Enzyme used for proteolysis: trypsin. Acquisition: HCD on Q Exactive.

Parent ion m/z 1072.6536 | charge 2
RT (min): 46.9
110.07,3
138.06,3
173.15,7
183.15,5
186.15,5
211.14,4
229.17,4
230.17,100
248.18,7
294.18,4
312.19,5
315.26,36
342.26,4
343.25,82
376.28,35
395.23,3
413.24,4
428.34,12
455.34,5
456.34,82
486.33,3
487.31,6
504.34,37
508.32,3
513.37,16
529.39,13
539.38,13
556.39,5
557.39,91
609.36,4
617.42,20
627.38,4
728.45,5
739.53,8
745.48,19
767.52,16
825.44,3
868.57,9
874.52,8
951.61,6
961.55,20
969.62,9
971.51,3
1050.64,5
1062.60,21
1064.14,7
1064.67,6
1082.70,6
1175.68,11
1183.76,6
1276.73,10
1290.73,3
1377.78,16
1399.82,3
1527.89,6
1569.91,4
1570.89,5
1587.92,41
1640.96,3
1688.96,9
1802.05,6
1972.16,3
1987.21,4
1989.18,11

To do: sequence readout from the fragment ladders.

From precursor m/z 1072.6536 and charge 2+, the neutral mass comes to 2143.293 Da.

y ions read from the C-terminal end; the starting point is water plus a proton (19.018):
y1 376.28: +357.26 = K(+229.16)
y2 504.34: +128.06 = Q
y3 617.42: +113.08 = L/I
y4 745.48: +128.06 = Q
y5 874.52: +129.04 = E
y6 961.55: +87.03 = S
y7 1062.60: +101.05 = T
y8 1175.68: +113.08 = L/I
y9 1276.73: +101.05 = T
y10 1377.78: +101.05 = T
y12 1587.92: +210.14 = a gap that may be L/I + P (this step gives no order)
y13 1688.96: +101.04 = T
y14 1802.05: +113.09 = L/I
Interval from the last y ion to the full peptide (MH+): 342.25 = L/I with the terminal +229.16

We read the b series from the N-terminus, starting from a proton (1.007):
b1 343.25: +342.24 = L/I with the terminal +229.16
b2 456.34: +113.09 = L/I
b3 557.39: +101.05 = T
b5 767.52: +210.13 = a gap that may be L/I + P (this step gives no order)
b6 868.57: +101.05 = T
b7 969.62: +101.05 = T
b8 1082.70: +113.08 = L/I
b9 1183.76: +101.06 = T
b11 1399.82: +216.06 = a gap that may be D + T, or E + S (this step gives no order)
b12 1527.89: +128.07 = Q
b13 1640.96: +113.07 = L/I
Step from the last b ion to MH+ less water: 485.33 = a gap that may be K(+229.16) + Q (this step gives no order)

Sequence with mass gaps: [TMT6plex]-LLT[gap 210.13]TTLTSEQLQK[TMT6plex]. Leu and Ile weigh the same, so both are written L.

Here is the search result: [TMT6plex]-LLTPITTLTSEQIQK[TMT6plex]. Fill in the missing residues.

- PI: calculated 210.137, observed 210.13
The peptide's calculated mass is 2143.287 Da.

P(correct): 99%
Peak labels:
y1 376.28
y2 504.34
y3 617.42
y4 745.48
y5 874.52
y6 961.55
y7 1062.60
y8 1175.68
y9 1276.73
y10 1377.78
y12 1587.92
y13 1688.96
y14 1802.05
b1 343.25
b2 456.34
b3 557.39
b5 767.52
b6 868.57
b7 969.62
b8 1082.70
b9 1183.76
b11 1399.82
b12 1527.89
b13 1640.96
y2-H2O 486.33
y2-NH3 487.31
y4-NH3 728.45
y12-H2O 1569.91
y12-NH3 1570.89
b3-H2O 539.38
b7-H2O 951.61
a1 315.26
a2 428.34
a3 529.39
a5 739.53
precursor-NH3²⁺ 1064.14
internal PI-CO 183.15
internal PI 211.14
internal LTP-H2O 294.18
internal LTP 312.19
internal TPIT 413.24
whole tag 230.17